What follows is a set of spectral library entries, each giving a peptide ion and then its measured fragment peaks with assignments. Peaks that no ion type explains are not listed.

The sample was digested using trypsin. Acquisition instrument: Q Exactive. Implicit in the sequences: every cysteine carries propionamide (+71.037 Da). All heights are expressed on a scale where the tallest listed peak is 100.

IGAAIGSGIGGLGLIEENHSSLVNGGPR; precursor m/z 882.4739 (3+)
110.072 11 imm. H
171.113 37 b2+
175.120 11 y1+
200.103 34 int. GAA
228.134 15 int. GIG
242.150 77 b3+
285.192 63 a4+
313.187 100 b4+
386.212 13 y4+
426.271 10 b5+
500.258 21 y5+
599.325 15 y6+
698.334 10 y13++
712.410 15 y7+
754.877 11 y14++
799.441 21 y8+
839.930 28 y16++
886.476 38 y9+
896.467 13 y17++
924.984 20 y18++
944.989 16 y19-NH3++
953.495 68 y19++
1010.035 11 y20++
1023.532 23 y10+
1038.545 27 y21++
1082.063 20 y22++
1101.566 15 y23-H2O++
1102.066 23 y23-NH3++
1110.579 71 y23++
1137.577 23 y11+
1266.617 20 y12+
1395.663 36 y13+
1508.746 25 y14+
1678.855 13 y16+
Estimated probability: 0.99

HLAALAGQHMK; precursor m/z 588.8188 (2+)
101.071 7 imm. Q
104.053 19 imm. M
110.072 100 imm. H
129.103 18 y1-H2O+
130.087 6 y1-NH3+
147.113 9 y1+
223.156 74 a2+
251.151 61 b2+
269.106 6 int. HM
278.154 7 y2+
304.178 19 b3-H2O+
322.188 8 b3+
393.226 9 b4+
415.214 16 y3+
450.247 13 b9++
506.308 5 b5+
600.295 10 y5+
671.330 10 y6+
762.428 16 b8+
784.420 8 y7+
855.454 13 y8+
926.490 50 y9+
1039.578 16 y10+
Estimated probability: 0.99

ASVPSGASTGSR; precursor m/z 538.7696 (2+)
131.082 3 a2+
141.066 4 b2-H2O+
157.097 12 int. PS-CO
159.077 7 b2+
167.082 1 int. PS-H2O
175.119 5 y1+
185.092 13 int. PS
224.104 2 int. PSG-H2O
240.135 15 b3-H2O+
242.114 3 int. PSG
258.145 1 b3+
313.151 5 int. PSGA
319.173 2 y3+
400.182 1 int. PSGAS
401.196 5 y9-H2O++
410.202 68 y9++
420.222 4 y4+
459.737 3 y10++
507.253 12 y5+
578.290 5 y6+
635.312 33 y7+
704.332 4 y8-H2O+
722.344 60 y8+
801.388 6 y9-H2O+
802.376 5 y9-NH3+
819.396 100 y9+
918.464 2 y10+
Estimated probability: 0.99

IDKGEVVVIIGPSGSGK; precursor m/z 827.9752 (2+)
129.102 90 y1-H2O+
130.087 12 y1-NH3+
147.113 34 y1+
284.197 25 int. IIG
348.191 22 y4+
357.216 13 b3+
414.237 20 b4+
532.273 30 y6+
543.279 22 b5+
589.294 100 y7+
642.352 21 b6+
702.379 47 y8+
713.919 19 y15++
741.415 18 b7+
815.464 39 y9+
840.484 14 b8+
914.531 44 y10+
1013.602 39 y11+
1112.675 17 y12+
1298.728 22 y14+
Estimated probability: 0.99

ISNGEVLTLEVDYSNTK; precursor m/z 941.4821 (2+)
129.102 64 y1-H2O+
130.087 28 y1-NH3+
136.076 100 imm. Y
147.113 53 y1+
201.124 26 b2+
301.115 52 int. NGE
449.236 39 y4+
501.235 31 b5+
600.303 23 b6+
612.296 44 y5+
727.326 41 y6+
955.439 55 y8+
1068.523 55 y9+
1169.565 94 y10+
1282.649 80 y11+
1381.720 43 y12+
Estimated probability: 0.99